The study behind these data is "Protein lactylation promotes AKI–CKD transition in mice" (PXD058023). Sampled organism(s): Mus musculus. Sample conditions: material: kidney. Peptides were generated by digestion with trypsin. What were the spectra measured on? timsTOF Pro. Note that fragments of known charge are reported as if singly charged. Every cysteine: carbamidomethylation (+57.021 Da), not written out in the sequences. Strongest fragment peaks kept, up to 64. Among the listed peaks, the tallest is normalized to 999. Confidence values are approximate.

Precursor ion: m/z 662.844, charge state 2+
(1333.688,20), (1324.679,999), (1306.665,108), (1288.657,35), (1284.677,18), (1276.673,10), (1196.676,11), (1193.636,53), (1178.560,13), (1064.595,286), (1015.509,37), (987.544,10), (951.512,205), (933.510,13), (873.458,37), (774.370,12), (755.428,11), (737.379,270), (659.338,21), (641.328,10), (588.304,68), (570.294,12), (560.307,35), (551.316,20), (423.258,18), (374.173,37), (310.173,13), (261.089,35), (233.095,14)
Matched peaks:
| m/z | ion |
|---|---|
| 233.095 | a2 |
| 261.089 | b2 |
| 310.173 | y2 |
| 374.173 | b3 |
| 423.258 | y3 |
| 551.316 | y4 |
| 560.307 | a4 |
| 570.294 | b4-H2O |
| 588.304 | b4 |
| 641.328 | b5-H2O |
| 659.338 | b5 |
| 737.379 | y6 |
| 774.370 | b6 |
| 951.512 | y7 |
| 1015.509 | b8 |
| 1064.595 | y8 |
| 1193.636 | y9 |
| 1324.679 | precursor |
ID: MELK[+86.0368]ADQLYK, 0.90
Formula: C59H97N13O19S | Explained intensity: 88% | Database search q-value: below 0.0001 | Measured neutral mass: 1323.673 Da